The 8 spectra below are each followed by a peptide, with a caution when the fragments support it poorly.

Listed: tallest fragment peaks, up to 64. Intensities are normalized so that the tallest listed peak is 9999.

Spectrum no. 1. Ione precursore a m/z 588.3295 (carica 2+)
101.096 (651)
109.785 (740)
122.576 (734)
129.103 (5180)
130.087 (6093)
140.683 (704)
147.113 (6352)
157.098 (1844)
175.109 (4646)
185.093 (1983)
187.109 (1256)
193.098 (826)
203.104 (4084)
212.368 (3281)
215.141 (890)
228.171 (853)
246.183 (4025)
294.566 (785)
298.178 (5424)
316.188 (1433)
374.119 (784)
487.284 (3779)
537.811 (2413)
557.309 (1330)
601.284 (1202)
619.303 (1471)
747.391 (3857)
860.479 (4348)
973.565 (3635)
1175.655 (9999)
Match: TTLLKDEEVK
Probability correct: 0.99
Modifications: none
Precursor error: -0.1 ppm
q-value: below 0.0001
Species: Bacillus subtilis
Fragment matches:
101.096 (651) unknown
109.785 (740) unknown
122.576 (734) unknown
129.103 (5180) y1-H2O
130.087 (6093) y1-NH3
140.683 (704) unknown
147.113 (6352) y1
157.098 (1844) unknown
175.109 (4646) a2
185.093 (1983) b2-H2O
187.109 (1256) unknown
193.098 (826) unknown
203.104 (4084) b2
212.368 (3281) unknown
215.141 (890) internal TL
228.171 (853) y2-H2O
246.183 (4025) y2
294.566 (785) unknown
298.178 (5424) b3-H2O
316.188 (1433) b3
374.119 (784) internal DEE
487.284 (3779) y8++
537.811 (2413) y9++
557.309 (1330) unknown
601.284 (1202) y5-H2O
619.303 (1471) y5
747.391 (3857) y6
860.479 (4348) y7
973.565 (3635) y8
1175.655 (9999) precursor

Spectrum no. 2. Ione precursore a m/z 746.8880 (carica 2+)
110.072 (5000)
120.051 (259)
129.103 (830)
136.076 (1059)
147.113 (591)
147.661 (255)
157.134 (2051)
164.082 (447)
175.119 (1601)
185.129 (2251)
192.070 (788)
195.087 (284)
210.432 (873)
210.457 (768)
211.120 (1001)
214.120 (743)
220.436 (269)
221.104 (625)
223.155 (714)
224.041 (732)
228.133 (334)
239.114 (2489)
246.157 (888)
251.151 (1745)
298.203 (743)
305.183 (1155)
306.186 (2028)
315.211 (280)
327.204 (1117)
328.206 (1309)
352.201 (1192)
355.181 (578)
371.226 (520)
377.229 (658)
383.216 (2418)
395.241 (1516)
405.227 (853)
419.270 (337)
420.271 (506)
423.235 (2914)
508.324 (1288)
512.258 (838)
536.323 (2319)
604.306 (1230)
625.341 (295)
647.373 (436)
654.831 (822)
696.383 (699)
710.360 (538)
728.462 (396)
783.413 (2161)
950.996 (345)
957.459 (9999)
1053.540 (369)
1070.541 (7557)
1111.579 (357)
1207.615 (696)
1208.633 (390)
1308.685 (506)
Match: ALTHLC[+71.0371]SALEHAR
Probability correct: 0.90
Species: Bacillus subtilis
Fragment matches:
110.072 (5000) immonium H
120.051 (259) unknown
129.103 (830) unknown
136.076 (1059) unknown
147.113 (591) unknown
147.661 (255) unknown
157.134 (2051) a2
164.082 (447) unknown
175.119 (1601) y1
185.129 (2251) b2
192.070 (788) unknown
195.087 (284) unknown
210.432 (873) unknown
210.457 (768) unknown
211.120 (1001) internal TH-CO
214.120 (743) unknown
220.436 (269) unknown
221.104 (625) internal TH-H2O
223.155 (714) internal HL-CO
224.041 (732) unknown
228.133 (334) unknown
239.114 (2489) internal TH
246.157 (888) y2
251.151 (1745) internal HL
298.203 (743) unknown
305.183 (1155) unknown
306.186 (2028) unknown
315.211 (280) unknown
327.204 (1117) unknown
328.206 (1309) unknown
352.201 (1192) internal LTH
355.181 (578) unknown
371.226 (520) unknown
377.229 (658) unknown
383.216 (2418) y3
395.241 (1516) a4
405.227 (853) b4-H2O
419.270 (337) unknown
420.271 (506) unknown
423.235 (2914) b4
508.324 (1288) a5
512.258 (838) y4
536.323 (2319) b5
604.306 (1230) y10++
625.341 (295) y5
647.373 (436) unknown
654.831 (822) y11++
696.383 (699) y6
710.360 (538) b6
728.462 (396) unknown
783.413 (2161) y7
950.996 (345) unknown
957.459 (9999) y8
1053.540 (369) unknown
1070.541 (7557) y9
1111.579 (357) unknown
1207.615 (696) y10
1208.633 (390) unknown
1308.685 (506) unknown

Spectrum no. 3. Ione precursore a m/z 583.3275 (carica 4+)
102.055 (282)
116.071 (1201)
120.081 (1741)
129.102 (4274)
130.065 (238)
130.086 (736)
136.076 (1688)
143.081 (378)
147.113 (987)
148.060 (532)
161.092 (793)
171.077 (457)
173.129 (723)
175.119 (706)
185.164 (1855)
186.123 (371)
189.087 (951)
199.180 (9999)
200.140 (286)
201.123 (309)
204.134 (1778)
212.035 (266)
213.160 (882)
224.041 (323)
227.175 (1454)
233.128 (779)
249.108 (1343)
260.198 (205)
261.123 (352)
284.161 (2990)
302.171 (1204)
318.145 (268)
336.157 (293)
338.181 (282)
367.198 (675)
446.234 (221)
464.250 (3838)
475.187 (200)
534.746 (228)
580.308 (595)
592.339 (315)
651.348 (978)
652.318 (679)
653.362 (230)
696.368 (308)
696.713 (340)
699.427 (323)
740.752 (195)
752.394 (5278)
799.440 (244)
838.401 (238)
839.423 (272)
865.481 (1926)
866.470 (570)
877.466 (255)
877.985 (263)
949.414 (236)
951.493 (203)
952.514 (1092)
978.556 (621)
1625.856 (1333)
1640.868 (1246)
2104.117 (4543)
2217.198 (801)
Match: LIFGRGEVERLPEELKPYGK
Probability correct: 0.90
Modifications: none
Precursor error: +0.6 ppm
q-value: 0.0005
Species: Bacillus subtilis
Fragment matches:
102.055 (282) immonium E
116.071 (1201) unknown
120.081 (1741) immonium F
129.102 (4274) y1-H2O
130.065 (238) unknown
130.086 (736) y1-NH3
136.076 (1688) immonium Y
143.081 (378) unknown
147.113 (987) y1
148.060 (532) unknown
161.092 (793) unknown
171.077 (457) unknown
173.129 (723) unknown
175.119 (706) unknown
185.164 (1855) unknown
186.123 (371) y2-H2O
189.087 (951) unknown
199.180 (9999) a2
200.140 (286) unknown
201.123 (309) unknown
204.134 (1778) y2
212.035 (266) unknown
213.160 (882) unknown
224.041 (323) unknown
227.175 (1454) b2
233.128 (779) internal PY-CO
249.108 (1343) unknown
260.198 (205) unknown
261.123 (352) internal PY
284.161 (2990) unknown
302.171 (1204) unknown
318.145 (268) internal PYG
336.157 (293) unknown
338.181 (282) unknown
367.198 (675) y3
446.234 (221) unknown
464.250 (3838) y4
475.187 (200) unknown
534.746 (228) unknown
580.308 (595) unknown
592.339 (315) y5
651.348 (978) unknown
652.318 (679) unknown
653.362 (230) unknown
696.368 (308) unknown
696.713 (340) unknown
699.427 (323) unknown
740.752 (195) unknown
752.394 (5278) unknown
799.440 (244) unknown
838.401 (238) unknown
839.423 (272) unknown
865.481 (1926) unknown
866.470 (570) unknown
877.466 (255) unknown
877.985 (263) unknown
949.414 (236) unknown
951.493 (203) unknown
952.514 (1092) unknown
978.556 (621) unknown
1625.856 (1333) b14
1640.868 (1246) unknown
2104.117 (4543) y18
2217.198 (801) y19

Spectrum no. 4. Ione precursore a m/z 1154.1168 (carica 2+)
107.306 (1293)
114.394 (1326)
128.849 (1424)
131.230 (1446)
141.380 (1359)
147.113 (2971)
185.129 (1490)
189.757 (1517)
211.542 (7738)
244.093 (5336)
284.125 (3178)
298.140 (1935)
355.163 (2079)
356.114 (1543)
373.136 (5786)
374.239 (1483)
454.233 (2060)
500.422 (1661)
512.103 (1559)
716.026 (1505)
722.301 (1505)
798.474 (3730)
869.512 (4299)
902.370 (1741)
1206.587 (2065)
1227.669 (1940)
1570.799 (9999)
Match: IAVGPEAVGC[+71.0371]IDIEAPVIDNLK
Probability correct: 0.90
Species: Bacillus subtilis
Fragment matches:
107.306 (1293) unknown
114.394 (1326) unknown
128.849 (1424) unknown
131.230 (1446) unknown
141.380 (1359) unknown
147.113 (2971) y1
185.129 (1490) b2
189.757 (1517) unknown
211.542 (7738) unknown
244.093 (5336) unknown
284.125 (3178) internal GPE
298.140 (1935) internal PEA
355.163 (2079) internal GPEA
356.114 (1543) unknown
373.136 (5786) unknown
374.239 (1483) y3
454.233 (2060) internal PEAVG
500.422 (1661) unknown
512.103 (1559) unknown
716.026 (1505) unknown
722.301 (1505) unknown
798.474 (3730) y7
869.512 (4299) y8
902.370 (1741) unknown
1206.587 (2065) unknown
1227.669 (1940) unknown
1570.799 (9999) unknown

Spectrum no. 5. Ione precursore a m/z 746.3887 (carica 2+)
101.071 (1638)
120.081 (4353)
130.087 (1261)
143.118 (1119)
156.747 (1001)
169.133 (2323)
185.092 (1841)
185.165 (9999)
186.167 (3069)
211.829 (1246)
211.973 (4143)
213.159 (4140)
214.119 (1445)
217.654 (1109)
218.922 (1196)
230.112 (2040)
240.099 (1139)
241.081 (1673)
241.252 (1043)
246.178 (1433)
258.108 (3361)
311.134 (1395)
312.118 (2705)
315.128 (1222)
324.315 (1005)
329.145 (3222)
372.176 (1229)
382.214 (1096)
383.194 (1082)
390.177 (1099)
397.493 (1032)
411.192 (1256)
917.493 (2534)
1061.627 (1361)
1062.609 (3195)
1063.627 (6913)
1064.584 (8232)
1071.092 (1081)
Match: QEAVFETLQAEVK
Probability correct: 0.90
Modifications: none
Precursor error: +0.8 ppm
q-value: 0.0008
Species: Bacillus subtilis
Fragment matches:
101.071 (1638) a1
120.081 (4353) immonium F
130.087 (1261) y1-NH3
143.118 (1119) unknown
156.747 (1001) unknown
169.133 (2323) unknown
185.092 (1841) unknown
185.165 (9999) unknown
186.167 (3069) unknown
211.829 (1246) unknown
211.973 (4143) unknown
213.159 (4140) unknown
214.119 (1445) unknown
217.654 (1109) unknown
218.922 (1196) unknown
230.112 (2040) a2
240.099 (1139) b2-H2O
241.081 (1673) b2-NH3
241.252 (1043) unknown
246.178 (1433) y2
258.108 (3361) b2
311.134 (1395) b3-H2O
312.118 (2705) b3-NH3
315.128 (1222) unknown
324.315 (1005) unknown
329.145 (3222) b3
372.176 (1229) unknown
382.214 (1096) unknown
383.194 (1082) unknown
390.177 (1099) unknown
397.493 (1032) unknown
411.192 (1256) b4-NH3
917.493 (2534) y8
1061.627 (1361) unknown
1062.609 (3195) unknown
1063.627 (6913) unknown
1064.584 (8232) unknown
1071.092 (1081) unknown

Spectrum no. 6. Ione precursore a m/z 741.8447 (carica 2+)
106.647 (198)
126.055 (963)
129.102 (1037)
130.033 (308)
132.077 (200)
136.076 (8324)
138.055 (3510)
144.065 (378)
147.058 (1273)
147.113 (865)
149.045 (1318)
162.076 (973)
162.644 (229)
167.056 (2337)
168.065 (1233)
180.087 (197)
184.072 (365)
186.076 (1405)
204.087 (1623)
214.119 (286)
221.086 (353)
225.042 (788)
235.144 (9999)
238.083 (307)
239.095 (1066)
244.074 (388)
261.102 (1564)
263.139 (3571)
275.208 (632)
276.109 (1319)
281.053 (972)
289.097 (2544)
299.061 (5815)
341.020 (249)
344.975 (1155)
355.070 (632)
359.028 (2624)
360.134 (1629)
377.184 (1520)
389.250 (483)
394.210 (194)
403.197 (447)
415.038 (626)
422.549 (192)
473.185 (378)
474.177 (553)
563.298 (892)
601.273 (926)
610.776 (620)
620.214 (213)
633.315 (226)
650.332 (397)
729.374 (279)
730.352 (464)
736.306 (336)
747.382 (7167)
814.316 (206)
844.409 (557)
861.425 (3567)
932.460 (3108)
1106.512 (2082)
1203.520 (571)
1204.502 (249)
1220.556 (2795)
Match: YVNC[+71.0371]ANPSC[+71.0371]NKK
Probability correct: 0.90
Species: Bacillus subtilis
Fragment matches:
106.647 (198) unknown
126.055 (963) unknown
129.102 (1037) y1-H2O
130.033 (308) unknown
132.077 (200) unknown
136.076 (8324) immonium Y
138.055 (3510) unknown
144.065 (378) unknown
147.058 (1273) unknown
147.113 (865) y1
149.045 (1318) unknown
162.076 (973) unknown
162.644 (229) unknown
167.056 (2337) unknown
168.065 (1233) unknown
180.087 (197) unknown
184.072 (365) unknown
186.076 (1405) unknown
204.087 (1623) unknown
214.119 (286) internal VN
221.086 (353) unknown
225.042 (788) unknown
235.144 (9999) a2
238.083 (307) unknown
239.095 (1066) unknown
244.074 (388) unknown
261.102 (1564) internal NC[+71.0371]-CO
263.139 (3571) b2
275.208 (632) y2
276.109 (1319) unknown
281.053 (972) unknown
289.097 (2544) internal NC[+71.0371]
299.061 (5815) unknown
341.020 (249) unknown
344.975 (1155) unknown
355.070 (632) unknown
359.028 (2624) unknown
360.134 (1629) internal NC[+71.0371]A
377.184 (1520) b3
389.250 (483) y3
394.210 (194) unknown
403.197 (447) unknown
415.038 (626) unknown
422.549 (192) unknown
473.185 (378) internal NPSC[+71.0371]
474.177 (553) internal NC[+71.0371]AN
563.298 (892) y4
601.273 (926) internal PSC[+71.0371]NK
610.776 (620) y10++
620.214 (213) unknown
633.315 (226) unknown
650.332 (397) y5
729.374 (279) y6-H2O
730.352 (464) y6-NH3
736.306 (336) b6
747.382 (7167) y6
814.316 (206) unknown
844.409 (557) y7-NH3
861.425 (3567) y7
932.460 (3108) y8
1106.512 (2082) y9
1203.520 (571) y10-NH3
1204.502 (249) unknown
1220.556 (2795) y10

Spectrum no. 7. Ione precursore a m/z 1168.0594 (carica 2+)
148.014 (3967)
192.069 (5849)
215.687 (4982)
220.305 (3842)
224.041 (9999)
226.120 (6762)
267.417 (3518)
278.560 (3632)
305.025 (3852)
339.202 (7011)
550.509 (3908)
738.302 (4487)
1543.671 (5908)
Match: AIPGALNGVMFNQGQVC[+71.0371]C[+71.0371]AGSR
Probability correct: 0.60
Fragment matches:
148.014 (3967) unknown
192.069 (5849) unknown
215.687 (4982) unknown
220.305 (3842) unknown
224.041 (9999) unknown
226.120 (6762) unknown
267.417 (3518) unknown
278.560 (3632) unknown
305.025 (3852) unknown
339.202 (7011) b4
550.509 (3908) unknown
738.302 (4487) y6
1543.671 (5908) unknown

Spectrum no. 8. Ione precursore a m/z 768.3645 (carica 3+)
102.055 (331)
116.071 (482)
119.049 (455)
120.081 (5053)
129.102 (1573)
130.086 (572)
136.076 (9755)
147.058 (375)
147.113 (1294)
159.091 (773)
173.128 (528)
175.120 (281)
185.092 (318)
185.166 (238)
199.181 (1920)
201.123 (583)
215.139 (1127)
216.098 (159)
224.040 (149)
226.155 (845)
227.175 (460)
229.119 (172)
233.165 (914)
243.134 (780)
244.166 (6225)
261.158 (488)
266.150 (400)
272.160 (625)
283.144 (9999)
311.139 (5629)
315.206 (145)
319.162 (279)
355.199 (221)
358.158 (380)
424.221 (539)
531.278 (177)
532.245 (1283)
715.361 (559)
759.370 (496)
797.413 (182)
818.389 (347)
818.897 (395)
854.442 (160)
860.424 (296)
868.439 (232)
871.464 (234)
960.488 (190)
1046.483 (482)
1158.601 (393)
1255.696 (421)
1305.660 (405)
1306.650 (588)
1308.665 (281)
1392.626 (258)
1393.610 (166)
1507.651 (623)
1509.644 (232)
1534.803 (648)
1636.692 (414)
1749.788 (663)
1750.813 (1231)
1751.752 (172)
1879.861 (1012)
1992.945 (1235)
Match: YFLEDGSWFC[+71.0371]LRPSGTEPK
Probability correct: 0.90
Species: Bacillus subtilis
Fragment matches:
102.055 (331) immonium E
116.071 (482) unknown
119.049 (455) unknown
120.081 (5053) immonium F
129.102 (1573) y1-H2O
130.086 (572) y1-NH3
136.076 (9755) immonium Y
147.058 (375) unknown
147.113 (1294) y1
159.091 (773) immonium W
173.128 (528) unknown
175.120 (281) unknown
185.092 (318) internal PS
185.166 (238) unknown
199.181 (1920) unknown
201.123 (583) unknown
215.139 (1127) internal LE-CO
216.098 (159) unknown
224.040 (149) unknown
226.155 (845) y2-H2O
227.175 (460) unknown
229.119 (172) y4-NH3++
233.165 (914) internal FL-CO
243.134 (780) internal LE
244.166 (6225) y2
261.158 (488) internal FL
266.150 (400) unknown
272.160 (625) unknown
283.144 (9999) a2
311.139 (5629) b2
315.206 (145) unknown
319.162 (279) unknown
355.199 (221) y3-H2O
358.158 (380) internal LED
424.221 (539) b3
531.278 (177) y5
532.245 (1283) unknown
715.361 (559) y7
759.370 (496) unknown
797.413 (182) unknown
818.389 (347) unknown
818.897 (395) unknown
854.442 (160) y8-NH3
860.424 (296) unknown
868.439 (232) unknown
871.464 (234) y8
960.488 (190) unknown
1046.483 (482) unknown
1158.601 (393) y10
1255.696 (421) unknown
1305.660 (405) y11
1306.650 (588) unknown
1308.665 (281) unknown
1392.626 (258) unknown
1393.610 (166) unknown
1507.651 (623) unknown
1509.644 (232) unknown
1534.803 (648) unknown
1636.692 (414) unknown
1749.788 (663) unknown
1750.813 (1231) y15
1751.752 (172) unknown
1879.861 (1012) y16
1992.945 (1235) y17

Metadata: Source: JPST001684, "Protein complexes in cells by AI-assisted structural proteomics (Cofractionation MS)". The biological material was derived from Bacillus subtilis subsp. subtilis str. 168. Proteolysis was carried out with trypsin. Mass spectrometer: Q Exactive.